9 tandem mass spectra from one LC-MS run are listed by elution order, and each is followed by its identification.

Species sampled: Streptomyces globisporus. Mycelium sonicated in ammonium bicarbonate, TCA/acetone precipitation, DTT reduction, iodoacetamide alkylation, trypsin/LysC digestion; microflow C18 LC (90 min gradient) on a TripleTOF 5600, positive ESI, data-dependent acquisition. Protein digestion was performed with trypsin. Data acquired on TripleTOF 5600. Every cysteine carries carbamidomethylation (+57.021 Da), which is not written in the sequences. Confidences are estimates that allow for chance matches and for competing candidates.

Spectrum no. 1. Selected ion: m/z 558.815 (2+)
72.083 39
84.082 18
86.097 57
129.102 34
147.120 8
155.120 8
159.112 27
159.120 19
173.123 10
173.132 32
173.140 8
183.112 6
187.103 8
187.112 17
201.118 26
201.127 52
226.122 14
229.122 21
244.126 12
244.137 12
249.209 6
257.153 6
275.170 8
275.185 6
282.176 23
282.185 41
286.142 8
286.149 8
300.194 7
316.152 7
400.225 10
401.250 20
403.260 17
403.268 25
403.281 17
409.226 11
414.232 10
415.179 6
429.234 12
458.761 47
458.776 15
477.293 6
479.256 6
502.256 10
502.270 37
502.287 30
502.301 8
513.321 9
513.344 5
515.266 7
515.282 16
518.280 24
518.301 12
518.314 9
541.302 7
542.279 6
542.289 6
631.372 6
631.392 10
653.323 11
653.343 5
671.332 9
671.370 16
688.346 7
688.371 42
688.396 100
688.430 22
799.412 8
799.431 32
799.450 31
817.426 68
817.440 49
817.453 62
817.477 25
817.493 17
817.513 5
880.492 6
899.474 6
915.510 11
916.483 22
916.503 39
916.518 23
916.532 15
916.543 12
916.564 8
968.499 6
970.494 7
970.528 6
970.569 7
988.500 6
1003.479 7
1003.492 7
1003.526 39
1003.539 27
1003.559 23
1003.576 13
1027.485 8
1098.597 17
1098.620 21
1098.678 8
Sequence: LSVEGIDKQK - firm
Bond coverage: 9 of 9
Organism: Streptomyces globisporus
Neutral mass: 1115.615 Da
Residues whose order the peaks leave open: none
Peak assignments:
imm(V): 72.083
imm(K-NH3): 84.082
imm(L/I): 86.097
y1-H2O: 129.102
b2-H2O: 183.112
b2: 201.127
y2: 275.170
b3-H2O: 282.185
internal VEG: 286.142
b3: 300.194
internal SVE: 316.152
y7-H2O^2+: 400.225
y3: 403.268
y7^2+: 409.226
internal GIDK: 414.232
internal EGID: 415.179
b4: 429.234
y8^2+: 458.761
y9^2+: 502.270
y4: 518.301
y5: 631.372
y6-NH3: 671.370
y6: 688.396
y7-H2O: 799.431
y7: 817.440
y8-NH3: 899.474
y8: 916.503
b9: 970.528
y9: 1003.539

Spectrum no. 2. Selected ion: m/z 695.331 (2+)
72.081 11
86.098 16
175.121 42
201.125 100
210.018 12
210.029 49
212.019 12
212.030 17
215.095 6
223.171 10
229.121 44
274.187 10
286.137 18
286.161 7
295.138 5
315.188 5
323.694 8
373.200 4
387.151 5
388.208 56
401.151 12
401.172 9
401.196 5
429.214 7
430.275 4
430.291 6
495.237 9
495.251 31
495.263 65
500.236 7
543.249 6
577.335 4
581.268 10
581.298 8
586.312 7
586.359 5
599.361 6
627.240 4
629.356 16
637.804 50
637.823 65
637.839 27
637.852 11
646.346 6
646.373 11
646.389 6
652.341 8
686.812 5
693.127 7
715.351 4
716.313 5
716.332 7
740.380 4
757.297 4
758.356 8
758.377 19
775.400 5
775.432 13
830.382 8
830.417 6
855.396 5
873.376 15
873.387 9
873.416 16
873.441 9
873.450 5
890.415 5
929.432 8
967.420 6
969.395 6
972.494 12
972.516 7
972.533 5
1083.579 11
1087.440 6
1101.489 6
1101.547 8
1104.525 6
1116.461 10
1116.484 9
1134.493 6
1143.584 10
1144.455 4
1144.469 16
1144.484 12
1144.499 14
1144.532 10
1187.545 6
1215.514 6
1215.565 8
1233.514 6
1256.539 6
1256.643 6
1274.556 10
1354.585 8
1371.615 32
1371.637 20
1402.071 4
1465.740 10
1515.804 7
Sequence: DLGDVDESERVR - firm
Bond coverage: 10 of 11
Organism: Streptomyces globisporus
Neutral mass: 1388.647 Da
Residues whose order the peaks leave open: S8-E9
Peak assignments:
imm(V): 72.081
imm(L/I): 86.098
y1: 175.121
a2: 201.125
b2: 229.121
y2: 274.187
b3: 286.137
internal GDVD: 387.151
y6^2+: 388.208
b4: 401.172
y3: 430.291
y8^2+: 495.251
b5: 500.236
y10^2+: 581.268
y11^2+: 637.823
y5: 646.373
p-NH3^2+: 686.812
y6-NH3: 758.377
y6: 775.400
y7-NH3: 873.416
y7: 890.415
y9: 1104.525
b10: 1116.484
y10-NH3: 1144.532
b11: 1215.565
y11-H2O: 1256.643

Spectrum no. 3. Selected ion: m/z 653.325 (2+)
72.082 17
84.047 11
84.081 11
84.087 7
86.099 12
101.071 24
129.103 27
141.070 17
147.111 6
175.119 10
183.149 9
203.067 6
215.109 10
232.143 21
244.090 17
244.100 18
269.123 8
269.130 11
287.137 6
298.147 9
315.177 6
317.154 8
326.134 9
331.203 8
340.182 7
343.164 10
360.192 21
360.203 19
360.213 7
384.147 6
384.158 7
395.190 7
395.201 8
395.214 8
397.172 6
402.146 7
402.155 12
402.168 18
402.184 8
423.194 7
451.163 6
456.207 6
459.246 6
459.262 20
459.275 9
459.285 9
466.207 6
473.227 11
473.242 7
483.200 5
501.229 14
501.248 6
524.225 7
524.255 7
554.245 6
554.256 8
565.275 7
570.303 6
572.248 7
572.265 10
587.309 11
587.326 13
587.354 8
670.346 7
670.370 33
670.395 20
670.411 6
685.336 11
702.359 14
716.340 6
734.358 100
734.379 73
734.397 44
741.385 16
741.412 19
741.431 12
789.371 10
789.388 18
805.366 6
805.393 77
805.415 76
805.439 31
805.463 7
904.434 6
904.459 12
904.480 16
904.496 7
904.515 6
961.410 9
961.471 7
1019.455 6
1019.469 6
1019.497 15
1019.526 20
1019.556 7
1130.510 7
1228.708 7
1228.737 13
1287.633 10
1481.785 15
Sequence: GTQDVAPLEM[Oxidation]TK - firm
Bond coverage: 6 of 11
Organism: Streptomyces globisporus
Neutral mass: 1304.635 Da
Residues whose order the peaks leave open: G1-Q3, P7-E9, M10-T11
Peak assignments:
imm(V): 72.082
imm(K-NH3): 84.081
imm(L/I): 86.099
imm(Q): 101.071
y1-H2O: 129.103
y1: 147.111
b3-H2O: 269.123
b3: 287.137
internal QDV: 343.164
b4-H2O: 384.147
y3: 395.201
b4: 402.168
b5: 501.229
y9-H2O^2+: 501.248
b6-H2O: 554.256
y10-H2O^2+: 565.275
b6: 572.265
y6: 734.379
y7-CH4SO: 741.412
y7: 805.415
y8: 904.480
y9: 1019.497

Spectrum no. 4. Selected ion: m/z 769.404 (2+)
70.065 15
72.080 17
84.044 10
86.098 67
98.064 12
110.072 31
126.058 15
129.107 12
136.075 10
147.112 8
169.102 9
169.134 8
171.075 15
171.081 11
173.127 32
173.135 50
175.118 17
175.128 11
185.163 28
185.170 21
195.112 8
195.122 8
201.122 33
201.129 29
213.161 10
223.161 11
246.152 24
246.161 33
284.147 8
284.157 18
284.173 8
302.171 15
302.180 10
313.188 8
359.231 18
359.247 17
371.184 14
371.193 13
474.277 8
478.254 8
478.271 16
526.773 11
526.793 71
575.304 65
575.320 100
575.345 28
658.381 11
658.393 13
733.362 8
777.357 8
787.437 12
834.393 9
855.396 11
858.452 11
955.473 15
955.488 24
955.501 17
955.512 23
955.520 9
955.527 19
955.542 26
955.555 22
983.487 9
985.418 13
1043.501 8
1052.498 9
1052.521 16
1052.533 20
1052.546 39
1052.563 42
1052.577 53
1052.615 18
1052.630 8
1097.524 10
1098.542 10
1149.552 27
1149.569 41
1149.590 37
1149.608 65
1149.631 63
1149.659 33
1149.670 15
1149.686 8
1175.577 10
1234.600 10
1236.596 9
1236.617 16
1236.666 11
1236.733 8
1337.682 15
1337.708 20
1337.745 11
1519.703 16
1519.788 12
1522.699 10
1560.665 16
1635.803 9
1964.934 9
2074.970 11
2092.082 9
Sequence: SITSPPPAEALDALR - good
Bond coverage: 10 of 14
Neutral mass: 1536.793 Da
Residues whose order the peaks leave open: S1-I2, A10-D12, A13-L14
Peak assignments:
imm(P): 70.065
imm(E-H2O): 84.044
imm(L/I): 86.098
a2: 173.127
y1: 175.118
b2: 201.122
b3-H2O: 284.157
b3: 302.171
y3: 359.247
b4-H2O: 371.193
y9^2+: 478.271
y10^2+: 526.793
y11^2+: 575.320
y6: 658.393
y7: 787.437
y8: 858.452
y9: 955.520
y10: 1052.577
y11: 1149.631
y12: 1236.666
y13: 1337.708

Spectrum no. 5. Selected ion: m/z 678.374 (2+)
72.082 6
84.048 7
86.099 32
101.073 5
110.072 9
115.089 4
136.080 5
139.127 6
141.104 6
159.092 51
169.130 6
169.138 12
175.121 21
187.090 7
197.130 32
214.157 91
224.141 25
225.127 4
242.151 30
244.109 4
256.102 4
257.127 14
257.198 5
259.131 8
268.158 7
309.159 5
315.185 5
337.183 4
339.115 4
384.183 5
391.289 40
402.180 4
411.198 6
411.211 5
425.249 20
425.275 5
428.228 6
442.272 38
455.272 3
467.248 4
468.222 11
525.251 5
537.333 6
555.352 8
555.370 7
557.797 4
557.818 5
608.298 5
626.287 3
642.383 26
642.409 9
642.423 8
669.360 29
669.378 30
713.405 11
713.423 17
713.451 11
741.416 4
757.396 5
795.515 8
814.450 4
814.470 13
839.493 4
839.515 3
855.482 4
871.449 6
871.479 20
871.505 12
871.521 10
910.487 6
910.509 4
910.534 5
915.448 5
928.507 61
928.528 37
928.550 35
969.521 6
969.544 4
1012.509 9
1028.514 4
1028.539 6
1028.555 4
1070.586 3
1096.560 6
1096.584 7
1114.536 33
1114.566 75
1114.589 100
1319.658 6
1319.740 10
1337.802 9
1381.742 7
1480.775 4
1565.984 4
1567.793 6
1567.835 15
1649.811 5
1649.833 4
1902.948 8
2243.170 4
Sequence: QIWGGTASLPGLR - firm
Bond coverage: 9 of 12
Neutral mass: 1354.733 Da
Residues whose order the peaks leave open: Q1-I2, P10-L12
Peak assignments:
imm(L/I): 86.099
imm(W): 159.092
y1: 175.121
a2: 214.157
b2-H2O: 224.141
b2-NH3: 225.127
b2: 242.151
b3-NH3: 411.198
y4-NH3: 425.249
b3: 428.228
y4: 442.272
b4-H2O: 467.248
b4-NH3: 468.222
b5-NH3: 525.251
y5: 555.370
y11^2+: 557.797
b6-NH3: 626.287
y6: 642.383
p-H2O^2+: 669.378
y7: 713.423
y8: 814.470
y9: 871.505
y10-H2O: 910.509
y10: 928.528
y11-H2O: 1096.584
y11: 1114.589

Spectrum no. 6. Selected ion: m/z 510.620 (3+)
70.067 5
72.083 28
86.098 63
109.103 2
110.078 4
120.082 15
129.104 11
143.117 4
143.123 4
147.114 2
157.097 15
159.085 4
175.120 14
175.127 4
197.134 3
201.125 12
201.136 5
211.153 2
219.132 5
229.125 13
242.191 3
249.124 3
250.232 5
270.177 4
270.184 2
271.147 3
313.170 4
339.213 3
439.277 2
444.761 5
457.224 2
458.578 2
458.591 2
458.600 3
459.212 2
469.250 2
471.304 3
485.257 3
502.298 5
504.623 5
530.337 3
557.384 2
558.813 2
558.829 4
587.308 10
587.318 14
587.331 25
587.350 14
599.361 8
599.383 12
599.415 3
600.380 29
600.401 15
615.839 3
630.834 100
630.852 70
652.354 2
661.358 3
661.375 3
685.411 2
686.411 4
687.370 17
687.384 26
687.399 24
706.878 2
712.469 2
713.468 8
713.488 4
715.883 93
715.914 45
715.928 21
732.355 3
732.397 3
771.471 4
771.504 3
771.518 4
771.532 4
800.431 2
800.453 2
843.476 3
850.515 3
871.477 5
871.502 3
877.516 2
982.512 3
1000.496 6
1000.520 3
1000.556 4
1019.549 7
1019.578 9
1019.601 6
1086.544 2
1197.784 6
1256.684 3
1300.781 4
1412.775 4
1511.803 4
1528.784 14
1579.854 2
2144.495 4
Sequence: VGISGVEAMELLRR - firm
Bond coverage: 9 of 13
Organism: Streptomyces globisporus
Neutral mass: 1528.838 Da
Residues whose order the peaks leave open: V6-E7, A8-E10, L12-R13
Peak assignments:
imm(V): 72.083
imm(L/I): 86.098
a2: 129.104
b2: 157.097
y1: 175.120
internal IS: 201.125
a3: 242.191
b3: 270.184
y7^2+: 444.761
y12^3+: 458.591
p-H2O^3+: 504.623
y4: 557.384
y9^2+: 558.813
y10^2+: 587.318
y11^2+: 630.834
y12^2+: 687.384
y13-H2O^2+: 706.878
y13^2+: 715.883
y6-NH3: 800.453
y7-NH3: 871.477
y8-NH3: 1000.520
b11: 1086.544
y13-H2O: 1412.775

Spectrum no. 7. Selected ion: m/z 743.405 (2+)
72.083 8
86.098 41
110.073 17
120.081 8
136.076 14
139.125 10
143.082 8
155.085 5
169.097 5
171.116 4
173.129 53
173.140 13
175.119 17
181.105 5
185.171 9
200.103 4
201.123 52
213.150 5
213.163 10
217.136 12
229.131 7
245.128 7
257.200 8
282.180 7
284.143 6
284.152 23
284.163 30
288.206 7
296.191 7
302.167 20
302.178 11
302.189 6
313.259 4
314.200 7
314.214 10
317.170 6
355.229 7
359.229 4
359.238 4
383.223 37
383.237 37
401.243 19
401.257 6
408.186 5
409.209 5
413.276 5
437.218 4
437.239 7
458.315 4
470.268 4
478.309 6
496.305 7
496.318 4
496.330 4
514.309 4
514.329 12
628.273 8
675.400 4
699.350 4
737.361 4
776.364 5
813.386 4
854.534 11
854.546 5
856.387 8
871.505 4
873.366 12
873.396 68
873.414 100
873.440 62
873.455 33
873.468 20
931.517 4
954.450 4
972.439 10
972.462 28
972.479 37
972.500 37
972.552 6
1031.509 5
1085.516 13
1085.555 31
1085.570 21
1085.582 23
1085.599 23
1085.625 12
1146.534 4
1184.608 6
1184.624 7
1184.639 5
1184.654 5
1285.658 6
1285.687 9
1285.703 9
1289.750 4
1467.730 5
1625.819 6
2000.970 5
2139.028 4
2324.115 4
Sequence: SITVIVPFYGYAR - firm
Bond coverage: 7 of 12
Organism: Streptomyces globisporus
Neutral mass: 1484.795 Da
Residues whose order the peaks leave open: S1-I2, F8-A12
Peak assignments:
imm(V): 72.083
imm(L/I): 86.098
imm(F): 120.081
imm(Y): 136.076
a2: 173.129
y1: 175.119
b2: 201.123
y2-NH3: 229.131
b3-H2O: 284.163
b3: 302.167
b4-H2O: 383.223
b4: 401.243
internal TVIV: 413.276
y7^2+: 437.218
b5-H2O: 496.318
b5: 514.329
internal PFYGY: 628.273
y6: 776.364
y7-NH3: 856.387
y7: 873.414
y8: 972.500
y9: 1085.582
y10: 1184.639
y11: 1285.687

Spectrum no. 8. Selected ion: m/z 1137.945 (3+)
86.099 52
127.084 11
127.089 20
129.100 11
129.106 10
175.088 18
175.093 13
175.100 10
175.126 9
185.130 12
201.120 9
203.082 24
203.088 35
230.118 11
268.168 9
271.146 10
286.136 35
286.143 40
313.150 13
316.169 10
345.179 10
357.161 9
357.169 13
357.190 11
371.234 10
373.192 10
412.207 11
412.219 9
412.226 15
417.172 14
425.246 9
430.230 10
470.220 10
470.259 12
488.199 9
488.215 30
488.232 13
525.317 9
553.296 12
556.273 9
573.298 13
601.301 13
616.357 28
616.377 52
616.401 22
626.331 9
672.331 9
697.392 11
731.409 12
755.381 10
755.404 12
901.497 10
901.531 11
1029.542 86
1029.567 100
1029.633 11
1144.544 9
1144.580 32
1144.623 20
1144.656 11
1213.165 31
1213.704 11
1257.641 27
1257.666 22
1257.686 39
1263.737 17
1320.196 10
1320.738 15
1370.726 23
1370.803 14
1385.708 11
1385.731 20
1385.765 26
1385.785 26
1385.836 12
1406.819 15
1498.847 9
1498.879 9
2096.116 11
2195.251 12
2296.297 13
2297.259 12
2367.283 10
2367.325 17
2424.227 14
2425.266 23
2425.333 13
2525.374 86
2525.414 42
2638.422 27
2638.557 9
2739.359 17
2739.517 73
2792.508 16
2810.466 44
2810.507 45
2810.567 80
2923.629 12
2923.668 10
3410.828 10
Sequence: AMLGDIATLTGATVIAEEVGLKLDGAGLDVLGTAR - good
Bond coverage: 16 of 34
Organism: Streptomyces globisporus
Neutral mass: 3410.813 Da
Residues whose order the peaks leave open: A1-M2, T8-T10, G11-A12, T13-G20, G25-A26, G27-L28, V30-R35
Peak assignments:
imm(L/I): 86.099
a2: 175.088
b2: 203.082
b3: 316.169
b4: 373.192
b5: 488.215
b6: 601.301
y6: 616.377
b7: 672.331
y7: 731.409
b8-H2O: 755.381
y9: 901.497
y11: 1029.567
y12: 1144.580
y25^2+: 1213.165
y13: 1257.686
y14: 1385.765
y15: 1498.847
y23: 2297.259
y25: 2425.333

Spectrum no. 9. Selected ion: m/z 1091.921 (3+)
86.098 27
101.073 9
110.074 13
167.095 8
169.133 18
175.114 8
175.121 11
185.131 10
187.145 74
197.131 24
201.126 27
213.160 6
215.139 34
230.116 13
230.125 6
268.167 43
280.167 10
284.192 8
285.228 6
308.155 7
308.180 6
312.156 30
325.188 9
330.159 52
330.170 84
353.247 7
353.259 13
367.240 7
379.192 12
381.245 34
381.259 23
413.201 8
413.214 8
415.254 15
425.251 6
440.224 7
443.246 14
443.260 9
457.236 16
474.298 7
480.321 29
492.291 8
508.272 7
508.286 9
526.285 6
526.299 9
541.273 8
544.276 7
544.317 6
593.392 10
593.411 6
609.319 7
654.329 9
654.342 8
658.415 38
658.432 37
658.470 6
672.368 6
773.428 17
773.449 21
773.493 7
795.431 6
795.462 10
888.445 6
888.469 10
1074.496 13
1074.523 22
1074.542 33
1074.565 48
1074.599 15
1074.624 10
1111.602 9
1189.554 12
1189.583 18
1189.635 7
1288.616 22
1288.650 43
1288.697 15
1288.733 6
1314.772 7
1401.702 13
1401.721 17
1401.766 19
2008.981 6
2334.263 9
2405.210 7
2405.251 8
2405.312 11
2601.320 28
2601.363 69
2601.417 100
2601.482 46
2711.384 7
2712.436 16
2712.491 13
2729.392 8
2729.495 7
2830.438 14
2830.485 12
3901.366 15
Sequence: TLDLTQPVALVISDVLGHIVDWDDALSLVR - good
Bond coverage: 14 of 29
Organism: Streptomyces globisporus
Neutral mass: 3272.741 Da
Residues whose order the peaks leave open: T1-L2, T5-Q6, P7-L10, V11-H18, A25-L26, S27-V29
Peak assignments:
imm(L/I): 86.098
imm(H): 110.074
y1: 175.121
a2: 187.145
b2-H2O: 197.131
b2: 215.139
internal PVA: 268.167
b3-H2O: 312.156
internal QPV: 325.188
b3: 330.170
a4: 415.254
b4: 443.246
y4: 474.298
internal PVALV: 480.321
b5-H2O: 526.285
b6-H2O: 654.342
y6: 658.432
b6: 672.368
y7: 773.449
y8: 888.469
y9: 1074.565
y20^2+: 1111.602
y10: 1189.583
y11: 1288.650
y12: 1401.721
y25-H2O: 2712.491